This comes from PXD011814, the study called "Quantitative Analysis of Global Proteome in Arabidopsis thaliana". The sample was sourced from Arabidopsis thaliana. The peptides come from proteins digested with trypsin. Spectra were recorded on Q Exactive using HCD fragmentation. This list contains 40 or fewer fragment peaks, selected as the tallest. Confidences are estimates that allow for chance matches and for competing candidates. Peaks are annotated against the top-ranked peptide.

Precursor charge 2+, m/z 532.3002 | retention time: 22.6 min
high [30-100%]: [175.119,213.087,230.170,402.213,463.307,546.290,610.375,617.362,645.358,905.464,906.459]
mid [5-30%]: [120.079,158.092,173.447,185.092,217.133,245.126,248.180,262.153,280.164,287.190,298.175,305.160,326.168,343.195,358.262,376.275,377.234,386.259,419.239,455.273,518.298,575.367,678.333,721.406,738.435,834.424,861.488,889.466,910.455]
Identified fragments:
120.08 → imm(F)
158.09 → y_1-17
175.12 → y_1
230.17 → tag ion
287.19 → b_1
305.16 → y_2-17
358.26 → a_2
386.26 → b_2
402.21 → y_3-17
419.24 → y_3
546.29 → b_3
617.36 → a_4
645.36 → b_4
678.33 → y_5
861.49 → a_6
889.47 → b_6
ID: (tmt)-GVC(cam)VPFR, very high
Elemental formula: C45[13C]4H79N12[15N]O11S; Neutral mass: 1062.586 Da; Residues the ladder does not order: P5-F6